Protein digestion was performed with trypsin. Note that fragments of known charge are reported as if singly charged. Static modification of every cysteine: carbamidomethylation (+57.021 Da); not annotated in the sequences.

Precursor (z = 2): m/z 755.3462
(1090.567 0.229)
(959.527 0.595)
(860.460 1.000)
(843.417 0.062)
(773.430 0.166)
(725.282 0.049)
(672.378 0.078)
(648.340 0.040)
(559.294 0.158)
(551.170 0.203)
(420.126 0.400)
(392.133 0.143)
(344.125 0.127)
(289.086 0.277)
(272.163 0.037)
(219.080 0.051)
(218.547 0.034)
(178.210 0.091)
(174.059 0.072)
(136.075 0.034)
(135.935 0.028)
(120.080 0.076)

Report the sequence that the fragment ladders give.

In neutral form, the 2+ precursor at m/z 755.3462 has a mass of 1508.678 Da.

y series, reading in from the C-terminus, initial value water plus a proton (19.018):
y 559.294: +540.276 = an unassigned stretch
y 672.378: +113.084 = L/I
y 773.430: +101.052 = T
y 860.460: +87.030 = S
y 959.527: +99.067 = V
y 1090.567: +131.040 = M
Between the last y ion and the whole peptide (MH+): 419.12 = an unassigned stretch

The b ions, taken from the N-terminus, build up from a proton (1.007):
b1 174.059: +173.052 = M with the terminal +42.01
b2 289.086: +115.027 = D
b3 420.126: +131.040 = M
b4 551.170: +131.044 = M

These steps get as far as (ac)-MDMMVSTL<gap 540.276>, leaving the gaps open. L = Leu or Ile.

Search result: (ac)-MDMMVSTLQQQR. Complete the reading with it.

The gap of 540.276 is QQQR, calculated 540.277.
The peptide's calculated mass is 1508.679 Da.

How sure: 0.99
Labelled peaks:
ion	m/z
y4	559.294
y5	672.378
y6	773.430
y7	860.460
y8	959.527
y9	1090.567
b1	174.059
b2	289.086
b3	420.126
b4	551.170
a3	392.133